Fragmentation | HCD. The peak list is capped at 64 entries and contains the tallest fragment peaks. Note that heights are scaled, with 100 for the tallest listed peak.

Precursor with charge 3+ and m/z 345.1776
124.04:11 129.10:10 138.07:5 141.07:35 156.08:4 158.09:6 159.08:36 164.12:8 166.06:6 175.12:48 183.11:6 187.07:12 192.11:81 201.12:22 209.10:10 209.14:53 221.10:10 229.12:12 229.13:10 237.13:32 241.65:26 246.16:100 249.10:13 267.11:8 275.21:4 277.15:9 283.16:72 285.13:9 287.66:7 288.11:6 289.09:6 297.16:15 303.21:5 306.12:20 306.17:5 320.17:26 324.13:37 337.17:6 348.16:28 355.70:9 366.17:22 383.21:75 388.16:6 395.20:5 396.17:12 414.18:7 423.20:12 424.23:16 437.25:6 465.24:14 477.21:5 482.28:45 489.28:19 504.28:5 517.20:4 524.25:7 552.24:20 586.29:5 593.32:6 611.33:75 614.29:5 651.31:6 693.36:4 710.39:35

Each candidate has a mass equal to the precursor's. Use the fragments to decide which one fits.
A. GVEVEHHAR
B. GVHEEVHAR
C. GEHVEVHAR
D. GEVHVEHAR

C
Count of matched b and y ions: 5 for A, 11 for B, 16 for C and 10 for D.

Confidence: very strong
Peak labels: 158.09 -> y1-17, 159.08 -> a2, 175.12 -> y1, 187.07 -> b2, 192.11 -> y3(2+), 201.12 -> int(VE-28), 209.10 -> int(HA), 209.14 -> int(HV-28), 229.12 -> int(VE), 229.13 -> y2-17, 237.13 -> int(HV), 241.65 -> y4(2+), 246.16 -> y2, 249.10 -> int(EH-18), 267.11 -> int(EH), 283.16 -> y7(3+), 297.16 -> y5-18(2+), 306.12 -> b3-18, 306.17 -> y5(2+), 324.13 -> b3, 348.16 -> int(EHV-18), 355.70 -> y6(2+), 366.17 -> int(EHV), 383.21 -> y3, 395.20 -> a4, 423.20 -> b4, 424.23 -> y7(2+), 465.24 -> int(HVEV), 482.28 -> y4, 524.25 -> a5, 552.24 -> b5, 593.32 -> y5-18, 611.33 -> y5, 651.31 -> b6, 693.36 -> y6-17, 710.39 -> y6